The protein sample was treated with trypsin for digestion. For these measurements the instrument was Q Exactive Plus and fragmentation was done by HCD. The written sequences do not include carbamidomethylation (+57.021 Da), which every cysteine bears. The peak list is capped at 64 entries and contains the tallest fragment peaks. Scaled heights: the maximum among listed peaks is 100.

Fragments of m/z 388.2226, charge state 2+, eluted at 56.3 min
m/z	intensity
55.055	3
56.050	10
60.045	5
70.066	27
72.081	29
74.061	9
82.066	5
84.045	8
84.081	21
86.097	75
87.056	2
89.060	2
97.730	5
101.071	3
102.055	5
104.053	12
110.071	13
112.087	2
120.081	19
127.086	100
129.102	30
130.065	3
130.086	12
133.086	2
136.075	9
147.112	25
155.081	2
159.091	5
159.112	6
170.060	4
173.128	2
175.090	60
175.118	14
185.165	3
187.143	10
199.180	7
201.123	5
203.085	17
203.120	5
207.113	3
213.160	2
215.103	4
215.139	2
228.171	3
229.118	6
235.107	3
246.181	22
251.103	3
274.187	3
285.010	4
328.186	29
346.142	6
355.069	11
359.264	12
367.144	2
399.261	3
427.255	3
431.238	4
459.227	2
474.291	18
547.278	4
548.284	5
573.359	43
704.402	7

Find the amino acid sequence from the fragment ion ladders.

Precursor m/z 388.2226 at 2+ works out to 774.431 Da neutral mass.

Reading the y ions from the C-terminus, with water plus a proton (19.018) as the start:
y1 147.112: +128.094 = K
y2 246.181: +99.069 = V
y3 359.264: +113.083 = L/I
y4 474.291: +115.027 = D
y5 573.359: +99.068 = V
y6 704.402: +131.043 = M
Step from the last y ion to MH+: 71.04 = A

The matched sequence, AMVDIVK, has a theoretical mass of 774.431 Da. Caveat: nothing in these steps tells L from I.

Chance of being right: 0.99
Peak assignments:
147.11 y1
246.18 y2
359.26 y3
474.29 y4
573.36 y5
704.40 y6
203.09 b2
129.10 y1-H2O
130.09 y1-NH3
228.17 y2-H2O
175.09 a2
185.17 int IV-CO
201.12 int DI-CO
213.16 int IV
215.10 int VD
229.12 int DI
328.19 int VDI
346.14 int MVD
427.26 int VDIV
459.23 int MVDI
72.08 imm(V)
84.08 imm(K-NH3)
86.10 imm(L/I)
104.05 imm(M)